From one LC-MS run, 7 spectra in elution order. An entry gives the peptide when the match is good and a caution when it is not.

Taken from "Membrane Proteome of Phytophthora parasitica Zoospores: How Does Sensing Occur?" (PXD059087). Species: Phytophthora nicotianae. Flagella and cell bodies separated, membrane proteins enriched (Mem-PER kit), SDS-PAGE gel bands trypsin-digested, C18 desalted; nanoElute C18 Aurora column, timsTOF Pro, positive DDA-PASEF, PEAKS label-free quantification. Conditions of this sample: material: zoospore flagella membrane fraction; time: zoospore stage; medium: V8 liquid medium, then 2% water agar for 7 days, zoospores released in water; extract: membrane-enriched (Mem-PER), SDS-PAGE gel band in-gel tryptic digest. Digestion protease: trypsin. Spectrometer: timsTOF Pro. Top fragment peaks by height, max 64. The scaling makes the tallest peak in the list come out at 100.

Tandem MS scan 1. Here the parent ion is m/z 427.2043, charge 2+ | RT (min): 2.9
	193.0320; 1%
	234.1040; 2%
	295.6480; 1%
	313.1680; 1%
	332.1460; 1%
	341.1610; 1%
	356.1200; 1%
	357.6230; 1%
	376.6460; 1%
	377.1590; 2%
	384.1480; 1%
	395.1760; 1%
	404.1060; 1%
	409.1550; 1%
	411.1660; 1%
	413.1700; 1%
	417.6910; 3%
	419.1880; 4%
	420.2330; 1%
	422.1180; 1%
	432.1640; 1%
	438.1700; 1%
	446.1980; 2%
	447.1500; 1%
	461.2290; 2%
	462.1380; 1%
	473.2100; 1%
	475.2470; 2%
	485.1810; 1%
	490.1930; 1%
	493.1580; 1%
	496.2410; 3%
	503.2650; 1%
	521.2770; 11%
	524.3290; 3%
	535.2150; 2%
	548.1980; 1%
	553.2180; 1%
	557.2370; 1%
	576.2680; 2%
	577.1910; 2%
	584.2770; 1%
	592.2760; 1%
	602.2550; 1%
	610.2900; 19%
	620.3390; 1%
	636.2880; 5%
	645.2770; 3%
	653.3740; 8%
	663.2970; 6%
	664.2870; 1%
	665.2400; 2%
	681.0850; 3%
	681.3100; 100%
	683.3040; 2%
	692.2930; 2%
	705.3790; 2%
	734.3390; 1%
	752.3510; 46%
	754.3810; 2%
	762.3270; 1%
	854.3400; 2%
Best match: unassigned

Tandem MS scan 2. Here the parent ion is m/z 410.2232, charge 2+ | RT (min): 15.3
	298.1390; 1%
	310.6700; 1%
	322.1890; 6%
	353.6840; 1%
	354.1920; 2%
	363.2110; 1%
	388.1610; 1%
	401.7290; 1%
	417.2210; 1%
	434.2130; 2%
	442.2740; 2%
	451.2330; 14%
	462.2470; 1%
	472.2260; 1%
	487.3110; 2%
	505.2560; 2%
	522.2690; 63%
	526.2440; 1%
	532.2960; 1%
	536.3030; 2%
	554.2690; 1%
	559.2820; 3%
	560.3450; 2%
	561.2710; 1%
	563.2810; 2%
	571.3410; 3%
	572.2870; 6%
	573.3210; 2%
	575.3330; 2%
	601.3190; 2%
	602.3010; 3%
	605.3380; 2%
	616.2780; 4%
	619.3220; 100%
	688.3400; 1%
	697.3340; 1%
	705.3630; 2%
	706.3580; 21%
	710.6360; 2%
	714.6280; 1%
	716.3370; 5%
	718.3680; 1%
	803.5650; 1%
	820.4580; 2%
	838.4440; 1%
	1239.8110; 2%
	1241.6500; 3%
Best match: LSPAEFR
Confidence: good, 95%
Alternatives: none close
Peak labels: y5 (619.32), y4 (522.27), y6 (706.36), y3 (451.23), y2 (322.19), y5-17 (602.30), y3-17 (434.21), y5-18 (601.32), int PAE (298.14), y6-18 (688.34), y6^2 (353.68)

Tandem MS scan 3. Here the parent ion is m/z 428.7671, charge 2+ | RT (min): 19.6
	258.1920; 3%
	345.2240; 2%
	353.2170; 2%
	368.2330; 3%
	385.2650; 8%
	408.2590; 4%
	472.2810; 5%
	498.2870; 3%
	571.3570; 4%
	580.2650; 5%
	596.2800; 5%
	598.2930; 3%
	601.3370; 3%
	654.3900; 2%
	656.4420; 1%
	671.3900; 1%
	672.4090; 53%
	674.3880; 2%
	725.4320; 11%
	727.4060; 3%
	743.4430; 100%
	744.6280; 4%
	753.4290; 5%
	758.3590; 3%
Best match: unknown

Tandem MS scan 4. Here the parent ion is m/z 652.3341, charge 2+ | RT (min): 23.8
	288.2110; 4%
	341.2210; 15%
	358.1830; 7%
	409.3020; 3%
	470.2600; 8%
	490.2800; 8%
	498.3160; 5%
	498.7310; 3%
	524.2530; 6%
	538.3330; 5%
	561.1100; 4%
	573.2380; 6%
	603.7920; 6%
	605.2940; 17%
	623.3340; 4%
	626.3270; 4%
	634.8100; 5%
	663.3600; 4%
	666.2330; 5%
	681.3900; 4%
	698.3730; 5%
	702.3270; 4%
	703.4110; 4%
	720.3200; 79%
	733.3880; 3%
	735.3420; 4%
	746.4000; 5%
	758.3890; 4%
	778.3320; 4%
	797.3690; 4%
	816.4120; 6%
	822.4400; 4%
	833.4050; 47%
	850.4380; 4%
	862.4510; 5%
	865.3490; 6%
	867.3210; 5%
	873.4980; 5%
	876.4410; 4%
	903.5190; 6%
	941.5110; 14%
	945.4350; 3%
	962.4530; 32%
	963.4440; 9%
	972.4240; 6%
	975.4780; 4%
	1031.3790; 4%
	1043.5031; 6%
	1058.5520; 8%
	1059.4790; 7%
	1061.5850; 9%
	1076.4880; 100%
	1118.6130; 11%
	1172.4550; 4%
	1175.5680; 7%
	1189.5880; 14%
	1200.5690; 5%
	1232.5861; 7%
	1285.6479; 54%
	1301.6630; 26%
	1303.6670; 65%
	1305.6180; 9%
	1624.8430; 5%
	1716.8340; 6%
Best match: none found
Part of the spectrum fits: LLNEIDDDVTR (2+), giving b3 (341.22), b4 (470.26), b6 (698.37), y6 (720.32), y7 (833.41), y9 (1076.49)

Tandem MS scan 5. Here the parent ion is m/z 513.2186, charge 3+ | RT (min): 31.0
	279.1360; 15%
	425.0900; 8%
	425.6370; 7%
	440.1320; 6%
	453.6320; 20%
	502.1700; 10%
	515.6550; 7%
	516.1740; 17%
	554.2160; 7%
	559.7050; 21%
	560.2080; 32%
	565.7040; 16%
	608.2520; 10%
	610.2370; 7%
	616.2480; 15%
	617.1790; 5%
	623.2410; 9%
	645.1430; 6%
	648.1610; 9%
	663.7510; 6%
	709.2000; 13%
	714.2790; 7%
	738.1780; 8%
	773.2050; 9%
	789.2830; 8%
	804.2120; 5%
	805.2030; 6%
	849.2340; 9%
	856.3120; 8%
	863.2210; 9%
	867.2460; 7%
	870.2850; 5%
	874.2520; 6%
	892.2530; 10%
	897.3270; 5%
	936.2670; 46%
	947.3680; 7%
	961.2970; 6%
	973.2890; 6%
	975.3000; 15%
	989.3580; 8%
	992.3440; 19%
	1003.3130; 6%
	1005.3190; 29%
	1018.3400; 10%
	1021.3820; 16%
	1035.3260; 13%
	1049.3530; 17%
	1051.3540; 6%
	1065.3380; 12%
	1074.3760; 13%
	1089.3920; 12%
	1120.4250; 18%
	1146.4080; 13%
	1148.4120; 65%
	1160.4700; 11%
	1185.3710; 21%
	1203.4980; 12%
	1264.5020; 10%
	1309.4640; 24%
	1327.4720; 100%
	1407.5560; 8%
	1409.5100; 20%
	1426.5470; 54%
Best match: none found

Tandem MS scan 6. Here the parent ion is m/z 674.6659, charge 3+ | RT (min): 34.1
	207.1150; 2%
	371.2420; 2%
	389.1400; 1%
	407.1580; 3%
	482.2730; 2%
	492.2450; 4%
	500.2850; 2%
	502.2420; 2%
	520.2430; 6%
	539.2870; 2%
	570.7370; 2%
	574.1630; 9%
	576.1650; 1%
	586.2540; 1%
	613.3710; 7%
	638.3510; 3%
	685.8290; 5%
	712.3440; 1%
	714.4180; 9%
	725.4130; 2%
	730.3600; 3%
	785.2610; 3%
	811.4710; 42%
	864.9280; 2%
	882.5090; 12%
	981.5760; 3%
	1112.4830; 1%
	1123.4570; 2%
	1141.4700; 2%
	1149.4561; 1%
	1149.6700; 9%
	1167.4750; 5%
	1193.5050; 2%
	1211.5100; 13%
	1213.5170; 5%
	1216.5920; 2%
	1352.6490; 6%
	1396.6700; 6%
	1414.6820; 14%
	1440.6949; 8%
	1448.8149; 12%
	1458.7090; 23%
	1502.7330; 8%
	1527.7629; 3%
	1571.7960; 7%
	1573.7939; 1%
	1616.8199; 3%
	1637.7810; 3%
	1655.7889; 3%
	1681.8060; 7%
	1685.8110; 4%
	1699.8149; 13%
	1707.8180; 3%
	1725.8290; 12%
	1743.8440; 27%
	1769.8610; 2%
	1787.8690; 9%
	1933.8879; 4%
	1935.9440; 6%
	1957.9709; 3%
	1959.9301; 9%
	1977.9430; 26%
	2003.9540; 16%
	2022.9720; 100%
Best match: not identified

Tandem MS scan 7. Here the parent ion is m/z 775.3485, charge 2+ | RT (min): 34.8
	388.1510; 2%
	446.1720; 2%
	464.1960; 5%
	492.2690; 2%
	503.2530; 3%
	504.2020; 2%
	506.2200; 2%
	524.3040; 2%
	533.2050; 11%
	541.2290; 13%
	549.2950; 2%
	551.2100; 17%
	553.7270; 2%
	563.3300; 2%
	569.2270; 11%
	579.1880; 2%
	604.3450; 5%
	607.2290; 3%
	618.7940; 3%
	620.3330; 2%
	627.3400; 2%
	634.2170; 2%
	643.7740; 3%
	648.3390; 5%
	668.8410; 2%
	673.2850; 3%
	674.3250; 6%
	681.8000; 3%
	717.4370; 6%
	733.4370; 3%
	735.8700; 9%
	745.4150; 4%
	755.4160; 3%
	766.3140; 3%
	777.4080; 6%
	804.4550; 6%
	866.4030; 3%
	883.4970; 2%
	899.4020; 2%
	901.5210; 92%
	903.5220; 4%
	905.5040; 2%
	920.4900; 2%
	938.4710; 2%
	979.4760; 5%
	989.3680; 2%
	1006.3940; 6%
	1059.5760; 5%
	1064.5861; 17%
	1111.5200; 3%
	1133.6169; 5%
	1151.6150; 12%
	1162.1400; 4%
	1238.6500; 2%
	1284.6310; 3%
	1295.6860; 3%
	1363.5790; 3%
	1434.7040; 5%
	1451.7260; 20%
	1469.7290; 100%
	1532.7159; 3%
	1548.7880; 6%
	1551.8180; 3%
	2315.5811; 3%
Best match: not identified